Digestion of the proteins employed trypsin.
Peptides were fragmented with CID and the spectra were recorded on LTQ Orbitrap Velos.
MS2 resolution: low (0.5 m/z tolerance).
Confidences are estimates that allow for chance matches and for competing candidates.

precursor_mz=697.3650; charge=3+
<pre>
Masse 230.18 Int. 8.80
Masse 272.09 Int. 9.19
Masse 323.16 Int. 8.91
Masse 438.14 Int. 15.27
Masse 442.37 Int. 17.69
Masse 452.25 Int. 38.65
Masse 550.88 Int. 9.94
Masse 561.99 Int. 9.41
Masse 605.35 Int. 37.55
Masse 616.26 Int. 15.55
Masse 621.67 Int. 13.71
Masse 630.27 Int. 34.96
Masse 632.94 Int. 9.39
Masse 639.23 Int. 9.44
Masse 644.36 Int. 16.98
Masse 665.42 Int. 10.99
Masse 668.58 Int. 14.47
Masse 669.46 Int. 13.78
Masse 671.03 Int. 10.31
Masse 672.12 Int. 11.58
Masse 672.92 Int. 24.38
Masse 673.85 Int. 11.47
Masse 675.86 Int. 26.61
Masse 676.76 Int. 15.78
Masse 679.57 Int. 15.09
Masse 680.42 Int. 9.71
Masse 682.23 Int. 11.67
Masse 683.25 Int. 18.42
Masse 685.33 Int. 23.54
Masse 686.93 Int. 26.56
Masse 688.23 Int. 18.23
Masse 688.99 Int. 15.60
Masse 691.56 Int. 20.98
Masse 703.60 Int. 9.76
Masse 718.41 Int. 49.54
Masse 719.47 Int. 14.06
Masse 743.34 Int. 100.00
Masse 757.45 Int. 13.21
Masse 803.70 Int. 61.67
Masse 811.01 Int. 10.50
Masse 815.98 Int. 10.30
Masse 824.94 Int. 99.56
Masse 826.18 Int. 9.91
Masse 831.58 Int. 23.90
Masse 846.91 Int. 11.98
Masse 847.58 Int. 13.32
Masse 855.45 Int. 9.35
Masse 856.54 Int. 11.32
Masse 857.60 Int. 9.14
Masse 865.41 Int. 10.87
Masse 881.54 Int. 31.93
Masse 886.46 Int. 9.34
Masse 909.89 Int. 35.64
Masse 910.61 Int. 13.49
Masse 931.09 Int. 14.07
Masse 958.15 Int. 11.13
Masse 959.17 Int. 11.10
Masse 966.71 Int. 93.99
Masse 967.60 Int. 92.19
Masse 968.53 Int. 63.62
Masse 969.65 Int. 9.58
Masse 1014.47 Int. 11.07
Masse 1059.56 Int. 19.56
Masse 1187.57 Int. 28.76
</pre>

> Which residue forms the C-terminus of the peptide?
Arginine, i.e. R.

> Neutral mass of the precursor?
Take the m/z, subtract 1.00728, multiply what remains by 3, and you get 2089.073 Da.

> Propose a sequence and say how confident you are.
[TMT6plex]-MQREEQC[Nethylmaleimide]ILYLGPR
How sure: 99%

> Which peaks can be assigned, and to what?
272.09 y2; 323.16 b3^2; 442.37 y4; 452.25 b5^2; 605.35 y5; 630.27 b7^2; 686.93 b8^2; 691.56 parent-H2O^3; 718.41 y6; 719.47 y6 isotope; 743.34 b9^2; 815.98 b10-H2O^2; 824.94 b10^2; 831.58 y7; 865.41 y13^2; 881.54 b11^2; 886.46 b5-NH3; 909.89 b12^2; 1014.47 b6-NH3; 1059.56 y8; 1187.57 y9